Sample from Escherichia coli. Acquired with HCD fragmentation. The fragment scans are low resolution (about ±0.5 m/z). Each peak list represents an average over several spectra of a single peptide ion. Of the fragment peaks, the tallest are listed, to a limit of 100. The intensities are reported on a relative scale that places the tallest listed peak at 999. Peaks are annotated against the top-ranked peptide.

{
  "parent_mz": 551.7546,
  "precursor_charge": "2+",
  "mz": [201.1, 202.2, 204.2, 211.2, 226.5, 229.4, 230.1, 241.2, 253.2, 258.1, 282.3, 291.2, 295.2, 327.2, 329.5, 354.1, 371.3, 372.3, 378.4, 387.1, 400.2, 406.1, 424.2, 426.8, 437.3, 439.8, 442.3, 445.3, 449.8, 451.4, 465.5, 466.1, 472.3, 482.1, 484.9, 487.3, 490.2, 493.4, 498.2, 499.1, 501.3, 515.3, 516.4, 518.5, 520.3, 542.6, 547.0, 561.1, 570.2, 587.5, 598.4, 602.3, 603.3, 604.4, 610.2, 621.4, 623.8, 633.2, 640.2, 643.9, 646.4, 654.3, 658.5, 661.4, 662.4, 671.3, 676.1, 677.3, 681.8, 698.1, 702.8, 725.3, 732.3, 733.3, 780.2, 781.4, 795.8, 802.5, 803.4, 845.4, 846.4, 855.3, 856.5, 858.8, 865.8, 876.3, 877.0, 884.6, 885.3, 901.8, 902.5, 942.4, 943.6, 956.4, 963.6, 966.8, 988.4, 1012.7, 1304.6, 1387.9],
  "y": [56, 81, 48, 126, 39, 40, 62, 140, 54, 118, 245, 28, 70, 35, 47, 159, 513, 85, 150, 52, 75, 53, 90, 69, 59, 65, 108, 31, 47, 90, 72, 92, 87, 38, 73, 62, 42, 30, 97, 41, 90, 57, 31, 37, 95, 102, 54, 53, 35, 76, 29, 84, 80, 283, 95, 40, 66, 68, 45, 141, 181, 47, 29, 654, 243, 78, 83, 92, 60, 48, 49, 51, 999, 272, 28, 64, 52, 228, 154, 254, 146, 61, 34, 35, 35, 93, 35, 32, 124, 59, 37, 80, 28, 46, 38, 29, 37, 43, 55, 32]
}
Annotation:
201.1  y2-NH3
230.1  a2
258.1  b2
371.3  b3
372.3  b3 isotope
378.4  y3
424.2  b4-H2O
442.3  b4
490.2  y4-NH3
542.6  parent-H2O++
604.4  y5
661.4  y6
662.4  y6 isotope
725.3  b7
732.3  y7
733.3  y7 isotope
845.4  y8
846.4  y8 isotope
885.3  b8
942.4  y9
943.6  y9 isotope
956.4  b9
ID: C[+57.0215]PIAGPEC[+57.0215]AK 99%
PTMs: carbamidomethylation on C1 and carbamidomethylation on C8 | Chemical formula: C45H75N13O15S2